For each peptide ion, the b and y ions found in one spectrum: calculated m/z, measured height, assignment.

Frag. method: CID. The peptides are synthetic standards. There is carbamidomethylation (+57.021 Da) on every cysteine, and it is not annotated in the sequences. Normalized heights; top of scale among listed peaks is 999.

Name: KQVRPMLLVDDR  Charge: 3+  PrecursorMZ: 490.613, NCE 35
145.577 1 y2++
175.119 109 y1+
203.090 1 y3++
252.624 7 y4++
257.161 6 b2+
290.146 602 y2+
305.195 2 b5++
309.166 10 y5++
356.229 15 b3+
370.715 8 b6++
405.173 74 y3+
427.257 48 b7++
431.229 3 y7++
483.799 65 b8++
504.241 71 y4+
512.330 24 b4+
533.334 64 b9++
557.805 27 y9++
590.847 857 b10++
607.340 253 y10++
609.383 4 b5+
617.325 51 y5+
648.361 112 b11++
671.369 999 y11++
730.409 24 y6+
740.424 10 b6+
853.508 16 b7+
861.450 2 y7+
958.503 9 y8+
966.592 7 b8+
1065.660 1 b9+
1114.604 1 y9+

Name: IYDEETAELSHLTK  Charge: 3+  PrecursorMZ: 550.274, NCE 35
181.126 1 y3++
248.160 4 y2+
277.155 51 b2+
293.171 1 y5++
349.713 3 y6++
361.245 6 y3+
392.182 10 b3+
414.235 2 y7++
449.753 4 y8++
498.303 8 y4+
500.277 7 y9++
521.224 4 b4+
564.798 14 y10++
585.336 19 y5+
629.320 46 y11++
644.788 4 b11++
650.267 3 b5+
686.833 999 y12++
698.420 11 y6+
701.330 1 b12++
751.314 5 b6+
768.365 488 y13++
822.352 9 b7+
827.462 11 y7+
898.499 5 y8+
951.394 6 b8+
999.547 5 y9+
1064.478 1 b9+
1128.589 1 y10+
1257.632 1 y11+
1288.569 1 b11+

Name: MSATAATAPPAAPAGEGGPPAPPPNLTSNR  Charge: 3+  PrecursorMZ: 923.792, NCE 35
289.162 3 y2+
290.117 45 b3+
376.194 78 y3+
401.214 39 y7++
449.741 123 y8++
462.202 26 b5+
477.242 75 y4+
498.267 746 y9++
533.239 42 b6+
582.312 18 y11++
590.326 41 y5+
634.286 91 b7+
659.349 114 y13++
704.369 40 y6+
705.324 999 b8+
752.381 29 y15++
780.892 61 y16++
801.421 131 y7+
802.376 73 b9+
816.410 106 y17++
898.474 54 y8+
899.429 88 b10+
970.466 130 b11+
984.500 143 y21++
995.527 639 y9+
1041.503 332 b12+
1066.564 17 y10+
1119.069 122 y24++
1138.556 11 b13+
1154.588 148 y25++
1163.617 52 y11+
1190.106 88 y26++
1209.593 33 b14+
1260.670 69 y12+
1266.615 7 b15+
1317.691 7 y13+
1374.712 16 y14+
1395.657 39 b16+
1452.679 33 b17+
1503.755 4 y15+
1509.700 193 b18+
1560.776 7 y16+
1606.753 2 b19+
1703.806 4 b20+
1728.866 6 y18+
1774.843 331 b21+

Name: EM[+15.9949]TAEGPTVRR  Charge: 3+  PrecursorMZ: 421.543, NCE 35
166.114 1 y2++
175.119 20 y1+
266.172 1 y4++
277.085 60 b2+
314.698 21 y5++
331.220 6 y2+
343.209 999 y6++
407.730 633 y7++
430.288 75 y3+
443.249 291 y8++
449.170 2 b4+
544.756 5 b10++
567.290 28 y10++
578.213 7 b5+
685.410 6 y6+

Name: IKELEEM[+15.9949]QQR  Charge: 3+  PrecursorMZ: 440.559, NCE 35
152.092 4 y2++
175.119 259 y1+
186.118 1 b3++
216.122 39 y3++
242.186 389 b2+
289.639 418 y4++
303.178 462 y2+
307.181 122 b5++
354.161 559 y5++
371.229 330 b3+
371.703 330 b6++
418.682 393 y6++
431.236 999 y3+
445.220 30 b7++
475.224 146 y7++
484.313 376 b4+
509.250 144 b8++
539.745 513 y8++
573.279 179 b9++
578.271 408 y4+
613.356 442 b5+
707.314 184 y5+
742.398 213 b6+
836.357 31 y6+
889.434 60 b7+
949.441 1 y7+
1017.492 19 b8+
1078.483 2 y8+

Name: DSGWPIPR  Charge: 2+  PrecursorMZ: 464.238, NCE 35
175.119 7 y1+
203.066 13 b2+
241.658 13 y4++
260.088 6 b3+
272.172 70 y2+
334.698 16 y5++
363.208 24 y6++
385.256 7 y3+
406.724 4 y7++
446.167 672 b4+
482.309 999 y4+
543.220 7 b5+
656.304 56 b6+
668.388 19 y5+
725.409 39 y6+
753.357 3 b7+

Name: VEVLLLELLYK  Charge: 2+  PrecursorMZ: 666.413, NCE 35
229.118 251 b2+
310.176 682 y2+
328.187 251 b3+
333.197 1 y5++
423.260 333 y3+
441.271 210 b4+
446.281 5 y7++
502.823 3 y8++
536.344 384 y4+
552.357 81 y9++
554.355 503 b5+
616.879 13 y10++
667.439 1 b6+
778.471 865 y6+
796.482 257 b7+
891.555 660 y7+
909.566 393 b8+
1004.639 531 y8+
1022.650 999 b9+
1103.708 662 y9+
1185.713 229 b10+
1232.750 23 y10+

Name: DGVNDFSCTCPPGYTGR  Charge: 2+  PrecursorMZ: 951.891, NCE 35
272.124 2 b3+
333.188 48 y3+
386.167 5 b4+
454.208 1 y8++
496.251 24 y4+
501.194 18 b5+
553.273 27 y5+
584.747 1 y10++
628.263 1 y11++
648.262 30 b6+
650.326 73 y6+
701.798 4 y12++
735.294 33 b7+
747.378 999 y7+
759.311 1 y13++
816.333 58 y14++
865.867 5 y15++
894.377 19 y16++
895.325 29 b8+
907.409 153 y8+
996.373 46 b9+
1008.457 80 y9+
1156.403 275 b10+
1168.487 88 y10+
1253.456 19 b11+
1255.519 173 y11+
1350.509 7 b12+
1402.588 54 y12+
1407.530 12 b13+
1517.615 28 y13+
1570.594 60 b14+
1631.658 7 y14+
1671.641 19 b15+
1728.663 8 b16+
1730.726 1 y15+

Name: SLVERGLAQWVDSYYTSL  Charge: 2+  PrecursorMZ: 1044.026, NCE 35
300.192 4 b3+
320.182 34 y3+
429.234 14 b4+
477.772 2 b9++
483.245 165 y4+
585.336 94 b5+
620.346 16 b11++
642.357 27 b6+
646.308 68 y5+
677.859 13 b12++
721.375 15 b13++
733.340 83 y6+
755.441 362 b7+
802.907 78 b14++
826.478 480 b8+
829.912 25 y14++
848.367 173 y7+
894.434 62 y15++
947.436 261 y8+
954.537 739 b9+
1000.510 18 y17++
1133.515 361 y9+
1140.616 471 b10+
1239.684 999 b11+
1261.573 219 y10+
1332.611 140 y11+
1354.711 350 b12+
1441.743 218 b13+
1445.695 11 y12+
1502.716 43 y13+
1604.807 482 b14+
1658.817 19 y14+
1767.870 156 b15+
1787.860 11 y15+
1868.918 7 b16+
1886.928 1 y16+

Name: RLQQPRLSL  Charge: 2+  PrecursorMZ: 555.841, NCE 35
219.134 128 y2+
263.658 7 b4++
270.192 56 b2+
293.190 2 y5++
312.185 9 b5++
332.218 18 y3+
357.219 5 y6++
390.235 939 b6++
398.251 204 b3+
421.248 14 y7++
446.777 211 b7++
488.319 16 y4+
526.310 999 b4+
585.372 291 y5+
623.362 55 b5+
713.430 114 y6+
779.464 10 b6+
841.489 268 y7+
892.548 4 b7+
954.573 270 y8+
979.580 7 b8+

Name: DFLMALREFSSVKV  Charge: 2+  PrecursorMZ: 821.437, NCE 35
246.181 96 y2+
263.103 77 b2+
345.250 27 y3+
376.187 97 b3+
424.228 8 b7++
432.282 56 y4+
476.267 7 y8++
488.750 18 b8++
507.227 37 b4+
519.314 88 y5+
532.809 33 y9++
562.284 21 b9++
568.327 20 y10++
578.264 71 b5+
605.800 60 b10++
633.847 115 y11++
649.316 71 b11++
666.382 90 y6+
690.389 159 y12++
691.348 193 b6+
698.850 60 b12++
762.898 176 b13++
763.924 600 y13++
795.425 60 y7+
847.449 78 b7+
951.526 96 y8+
976.492 200 b8+
1064.610 65 y9+
1123.560 285 b9+
1135.647 120 y10+
1210.593 206 b10+
1266.688 72 y11+
1297.625 263 b11+
1379.771 51 y12+
1396.693 999 b12+

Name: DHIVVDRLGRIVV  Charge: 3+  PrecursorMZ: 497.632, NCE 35
183.592 1 b3++
217.155 12 y2+
233.126 6 b4++
253.093 352 b2+
272.184 5 y5++
330.239 4 y3+
340.174 5 b6++
366.177 169 b3+
406.777 319 y7++
418.225 19 b7++
486.340 272 y4+
503.277 3 b9++
513.825 204 y9++
543.361 51 y5+
563.359 689 y10++
564.314 731 b5+
581.328 29 b10++
619.901 999 y11++
656.445 30 y6+
679.341 29 b6+
687.404 21 b12++
688.430 74 y12++
812.547 1 y7+
835.442 2 b7+
948.526 1 b8+
1005.548 3 b9+

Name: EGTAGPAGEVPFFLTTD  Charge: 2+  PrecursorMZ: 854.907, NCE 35
288.119 2 b3+
336.140 80 y3+
359.156 7 b4+
416.178 4 b5+
449.224 83 y4+
513.230 1 b6+
584.267 24 b7+
596.293 100 y5+
641.289 9 b8+
743.361 8 y6+
770.332 203 b9+
840.414 999 y7+
869.400 577 b10+
939.482 135 y8+
966.453 9 b11+
1068.525 10 y9+
1113.521 180 b12+
1125.546 41 y10+
1196.583 1 y11+
1260.589 288 b13+
1293.636 17 y12+
1350.658 32 y13+
1373.674 384 b14+
1421.695 9 y14+
1474.721 132 b15+

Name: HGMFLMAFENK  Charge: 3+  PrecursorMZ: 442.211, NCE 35
147.113 43 y1+
195.088 16 b2+
237.102 7 b4++
261.156 53 y2+
269.137 117 y4++
293.644 140 b5++
304.656 385 y5++
326.128 8 b3+
359.164 359 b6++
370.176 514 y6++
390.198 171 y3+
394.683 693 b7++
468.217 109 b8++
473.197 230 b4+
532.738 69 b9++
537.267 764 y4+
565.772 2 y9++
586.281 999 b5+
589.760 142 b10++
594.283 5 y10++
608.304 810 y5+
717.321 403 b6+
739.344 220 y6+
788.358 133 b7+
935.427 1 b8+
999.497 1 y8+
1064.469 5 b9+